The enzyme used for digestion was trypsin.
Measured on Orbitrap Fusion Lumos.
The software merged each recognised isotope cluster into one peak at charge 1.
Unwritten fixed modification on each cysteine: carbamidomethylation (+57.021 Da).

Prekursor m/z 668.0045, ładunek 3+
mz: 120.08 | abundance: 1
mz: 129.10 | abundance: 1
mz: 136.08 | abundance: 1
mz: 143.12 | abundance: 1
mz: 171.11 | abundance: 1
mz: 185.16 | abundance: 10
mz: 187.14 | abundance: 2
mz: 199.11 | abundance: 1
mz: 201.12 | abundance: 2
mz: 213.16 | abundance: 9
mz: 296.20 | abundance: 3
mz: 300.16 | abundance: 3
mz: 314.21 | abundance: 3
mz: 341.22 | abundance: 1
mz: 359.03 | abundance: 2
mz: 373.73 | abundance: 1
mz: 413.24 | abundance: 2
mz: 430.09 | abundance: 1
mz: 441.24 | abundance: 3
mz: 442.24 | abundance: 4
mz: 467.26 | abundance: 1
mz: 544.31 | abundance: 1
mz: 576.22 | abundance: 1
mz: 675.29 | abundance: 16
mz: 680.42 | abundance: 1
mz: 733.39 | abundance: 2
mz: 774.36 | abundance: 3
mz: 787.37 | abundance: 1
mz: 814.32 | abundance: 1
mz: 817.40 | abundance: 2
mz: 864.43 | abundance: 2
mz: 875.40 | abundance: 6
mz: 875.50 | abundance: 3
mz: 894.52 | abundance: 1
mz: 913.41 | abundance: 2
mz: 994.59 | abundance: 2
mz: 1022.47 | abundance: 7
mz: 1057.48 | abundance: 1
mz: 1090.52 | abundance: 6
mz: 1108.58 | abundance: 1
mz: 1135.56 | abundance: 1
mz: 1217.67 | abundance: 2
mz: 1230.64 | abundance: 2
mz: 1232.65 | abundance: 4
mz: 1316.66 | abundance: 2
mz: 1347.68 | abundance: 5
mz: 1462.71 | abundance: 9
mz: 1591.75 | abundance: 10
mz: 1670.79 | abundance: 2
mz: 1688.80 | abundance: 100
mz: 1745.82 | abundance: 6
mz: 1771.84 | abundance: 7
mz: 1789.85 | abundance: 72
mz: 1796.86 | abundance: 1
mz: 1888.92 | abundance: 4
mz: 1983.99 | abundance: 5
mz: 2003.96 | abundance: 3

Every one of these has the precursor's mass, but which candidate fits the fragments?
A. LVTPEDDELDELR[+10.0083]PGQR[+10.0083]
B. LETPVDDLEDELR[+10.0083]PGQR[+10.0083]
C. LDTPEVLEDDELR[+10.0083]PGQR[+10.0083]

A.

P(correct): 99%
Peak assignments:
- 467.26: y4
- 373.73: y6 2+ +LR[+10.0083]
- 875.50: y7 +E
- 1232.65: y10 +ELD
- 1347.68: y11 +D
- 1462.71: y12 +D
- 1591.75: y13 +E
- 1688.80: y14 +P
- 1789.85: y15 +T
- 1888.92: y16 +V
- 213.16: b2 +LV
- 314.21: b3 +T
- 787.37: y13-H2O 2+
- 1670.79: y14-H2O
- 1771.84: y15-H2O
- 296.20: b3-H2O
- 185.16: a2
- 171.11: int(TP-CO)
- 199.11: int(TP)
- 201.12: int(VT)